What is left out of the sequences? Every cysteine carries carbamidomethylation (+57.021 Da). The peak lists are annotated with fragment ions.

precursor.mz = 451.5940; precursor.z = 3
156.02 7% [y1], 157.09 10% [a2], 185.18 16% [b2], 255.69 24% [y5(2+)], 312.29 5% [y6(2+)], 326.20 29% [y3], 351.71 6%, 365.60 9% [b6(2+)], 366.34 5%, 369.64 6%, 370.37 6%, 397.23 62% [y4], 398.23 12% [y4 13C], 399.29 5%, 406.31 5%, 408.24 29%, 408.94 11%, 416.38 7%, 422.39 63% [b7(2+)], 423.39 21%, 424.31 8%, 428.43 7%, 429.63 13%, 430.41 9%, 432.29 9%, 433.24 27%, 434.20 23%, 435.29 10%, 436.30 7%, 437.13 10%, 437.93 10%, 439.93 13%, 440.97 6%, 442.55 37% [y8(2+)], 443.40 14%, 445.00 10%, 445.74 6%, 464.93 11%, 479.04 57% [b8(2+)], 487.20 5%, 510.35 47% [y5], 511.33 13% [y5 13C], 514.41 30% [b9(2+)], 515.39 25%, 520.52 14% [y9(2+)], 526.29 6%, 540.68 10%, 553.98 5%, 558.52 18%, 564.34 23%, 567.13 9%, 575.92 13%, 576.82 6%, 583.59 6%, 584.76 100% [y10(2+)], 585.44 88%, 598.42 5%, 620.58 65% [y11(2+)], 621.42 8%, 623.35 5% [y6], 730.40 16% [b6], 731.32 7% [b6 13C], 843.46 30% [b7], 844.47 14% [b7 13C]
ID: LAERPYIIAGLH (very strong)
Mods: none
Mass error: -0.8 ppm
Cleavages seen: 9 of 11
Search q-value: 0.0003
Peptide ends: one end was not made by the enzyme
Order not shown by the fragments: P5-Y6, G10-L11

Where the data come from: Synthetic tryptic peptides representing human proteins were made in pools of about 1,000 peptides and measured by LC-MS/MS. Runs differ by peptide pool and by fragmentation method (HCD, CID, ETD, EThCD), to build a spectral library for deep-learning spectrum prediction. Conditions of this sample: run type: standard; material: synthetic tryptic peptide pool. Tandem mass spectra were obtained on Orbitrap Fusion ETD by means of CID fragmentation. Fragment tolerance: 0.5 m/z. Origin: chemical peptide synthesis.